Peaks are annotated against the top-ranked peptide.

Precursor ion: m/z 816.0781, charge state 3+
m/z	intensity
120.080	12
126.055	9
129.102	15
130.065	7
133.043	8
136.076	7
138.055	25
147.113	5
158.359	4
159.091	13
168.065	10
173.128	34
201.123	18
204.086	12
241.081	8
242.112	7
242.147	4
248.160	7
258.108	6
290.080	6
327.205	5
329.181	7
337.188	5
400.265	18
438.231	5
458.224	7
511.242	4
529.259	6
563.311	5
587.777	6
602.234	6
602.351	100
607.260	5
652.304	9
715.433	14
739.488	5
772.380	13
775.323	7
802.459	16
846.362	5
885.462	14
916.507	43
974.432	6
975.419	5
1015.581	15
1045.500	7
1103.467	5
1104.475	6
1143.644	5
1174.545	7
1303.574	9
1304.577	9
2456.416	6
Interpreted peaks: 147.113 is y1 +K; 248.160 is y2 +T; 602.351 is y6; 715.433 is y7 +L; 802.459 is y8 +S; 916.507 is y9 +N; 1015.581 is y10 +V; 1143.644 is y11 +Q; 201.123 is b2 +SL; 329.181 is b3 +Q; 458.224 is b4 +E; 529.259 is b5 +A; 772.380 is b7 +KD; 885.462 is b8 +I; 1045.500 is b9 +C[+57.0215]; 1174.545 is b10 +E; 587.777 is b10++; 1303.574 is b11 +E; 652.304 is b11++; 129.102 is y1-H2O; 563.311 is y11-H2O++; 511.242 is b5-H2O; 173.128 is a2; 242.112 is int(PGS); 258.108 is int(QE); 290.080 is int(C[+57.0215]E); 133.043 is immonium C(cam); 1304.577 is b11 iso1
Candidate: SLQEAKDIC[+57.0215]EEQVNSLPGSITK
Reliability: secure, 99%
PTMs: carbamidomethylation on C9; Precursor mass error: +2.8 ppm; Share of listed intensity explained: 67%; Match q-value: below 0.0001; Source protein: Complement C3 (C3, P01024); Position in protein: 1150-1171; Neutral mass: 2445.212 Da; Peptide ends: one end was not made by the enzyme; Order not fixed by the main ion series: S1-L2, K6-D7, P17-I20

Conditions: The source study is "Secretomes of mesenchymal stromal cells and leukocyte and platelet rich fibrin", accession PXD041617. Sample source (organism): Homo sapiens. Sample conditions: material: L-PRF conditioned medium; extract: conditioned medium, 3 kDa ultrafiltration. Proteins were cut into peptides with trypsin. Spectra were acquired by HCD fragmentation; the instrument was LTQ Orbitrap Elite.